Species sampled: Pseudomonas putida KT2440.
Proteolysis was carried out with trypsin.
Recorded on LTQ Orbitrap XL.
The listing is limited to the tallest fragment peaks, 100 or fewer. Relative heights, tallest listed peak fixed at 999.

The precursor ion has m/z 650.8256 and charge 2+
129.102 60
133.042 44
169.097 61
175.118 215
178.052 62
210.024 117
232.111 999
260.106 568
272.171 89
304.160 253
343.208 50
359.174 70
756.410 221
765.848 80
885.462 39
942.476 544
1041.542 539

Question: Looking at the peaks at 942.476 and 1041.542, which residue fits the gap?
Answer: The distance between the peaks is 99.066, which fits the residue mass of valine (V), 99.068.

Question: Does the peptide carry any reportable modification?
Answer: Yes, as follows: carbamidomethylation on C1.

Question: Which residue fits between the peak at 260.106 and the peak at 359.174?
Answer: The gap is 99.068, which matches valine (V), residue mass 99.068.

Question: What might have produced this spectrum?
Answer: C[+57.0215]VVGEGGWLAPR
Estimated confidence: 0.99

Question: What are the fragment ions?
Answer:
- 133.042: a1
- 169.097: internal-AP
- 175.118: y1
- 232.111: a2
- 260.106: b2
- 272.171: y2
- 343.208: y3
- 359.174: b3
- 756.410: y7
- 885.462: y8
- 942.476: y9
- 1041.542: y10